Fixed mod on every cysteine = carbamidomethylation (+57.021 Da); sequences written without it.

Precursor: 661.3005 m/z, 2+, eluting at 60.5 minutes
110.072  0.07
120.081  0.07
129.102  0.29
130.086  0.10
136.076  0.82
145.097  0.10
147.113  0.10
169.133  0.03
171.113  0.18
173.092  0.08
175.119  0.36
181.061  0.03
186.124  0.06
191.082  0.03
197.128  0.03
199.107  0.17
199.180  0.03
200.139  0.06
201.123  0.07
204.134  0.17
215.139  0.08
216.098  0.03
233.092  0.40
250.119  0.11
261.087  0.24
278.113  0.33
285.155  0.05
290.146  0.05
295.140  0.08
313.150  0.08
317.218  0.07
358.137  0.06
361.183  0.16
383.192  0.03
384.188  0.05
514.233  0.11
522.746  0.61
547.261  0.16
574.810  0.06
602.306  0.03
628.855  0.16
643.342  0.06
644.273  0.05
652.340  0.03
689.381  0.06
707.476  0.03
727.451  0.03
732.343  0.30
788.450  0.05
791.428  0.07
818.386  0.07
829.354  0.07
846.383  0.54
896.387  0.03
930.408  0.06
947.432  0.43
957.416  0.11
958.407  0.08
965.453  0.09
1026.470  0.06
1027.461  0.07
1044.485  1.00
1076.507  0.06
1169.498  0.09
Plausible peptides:
1. YNPTNANWADR (firm, 99%)
Monoisotopic mass: 1320.5847 Da; Explained intensity: 67%; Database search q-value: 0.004; Observed mass: 1320.586 Da
Interpreted peaks:
175.119  y1
290.146  y2
361.183  y3
547.261  y4
732.343  y6
846.383  y7
947.432  y8
1044.485  y9
522.746  y9^2
278.113  b2
829.354  y7-NH3
930.408  y8-NH3
1026.470  y9-H2O
1027.461  y9-NH3
514.233  y9-NH3^2
261.087  b2-NH3
358.137  b3-NH3
644.273  b6-NH3
250.119  a2
171.113  internal PT-CO
199.107  internal PT
216.098  internal TN
295.140  internal NPT-H2O
313.150  internal NPT
384.188  internal PTNA
136.076  imm(Y)

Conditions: Experimental condition: organism: microbial mat metagenome (Epsilon- and Gammaproteobacteria); material: filamentous microbial biofilm; setting: shallow-water marine gas vent, about 3 m depth; extract: total protein, Laemmli buffer and urea, in-gel trypsin digest; method: label-free nanoLC-MS/MS, C18, Q Exactive HF, data-dependent acquisition. Cleaved with trypsin.